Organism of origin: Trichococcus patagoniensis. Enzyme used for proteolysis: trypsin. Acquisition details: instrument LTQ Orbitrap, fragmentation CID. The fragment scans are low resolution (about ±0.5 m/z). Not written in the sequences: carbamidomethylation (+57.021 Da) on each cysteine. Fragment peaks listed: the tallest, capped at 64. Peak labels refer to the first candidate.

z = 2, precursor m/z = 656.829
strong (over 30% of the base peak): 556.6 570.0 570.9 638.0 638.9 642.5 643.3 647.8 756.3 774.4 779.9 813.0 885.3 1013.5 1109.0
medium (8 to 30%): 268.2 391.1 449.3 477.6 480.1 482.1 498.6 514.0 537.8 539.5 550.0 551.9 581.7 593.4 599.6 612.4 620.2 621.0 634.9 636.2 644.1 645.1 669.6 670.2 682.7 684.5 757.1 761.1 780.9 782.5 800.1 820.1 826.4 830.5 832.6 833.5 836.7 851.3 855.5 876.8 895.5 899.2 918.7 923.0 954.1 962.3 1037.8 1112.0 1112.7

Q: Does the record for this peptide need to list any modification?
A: No, nothing to report.

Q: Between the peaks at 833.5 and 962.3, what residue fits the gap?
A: The spacing of 128.8 matches glutamate (E), whose residue mass is 129.0.

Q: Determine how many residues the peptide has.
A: It contains 11 residues.

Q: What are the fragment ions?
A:
mz,ion
480.1,y4
643.3,y5
756.3,y6
885.3,y7
1013.5,y8
556.6,y9++
670.2,b6
833.5,b7
962.3,b8
647.8,parent-H2O++
644.1,y5 isotope

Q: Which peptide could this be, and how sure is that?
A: AEVQEIYEFGK, 0.99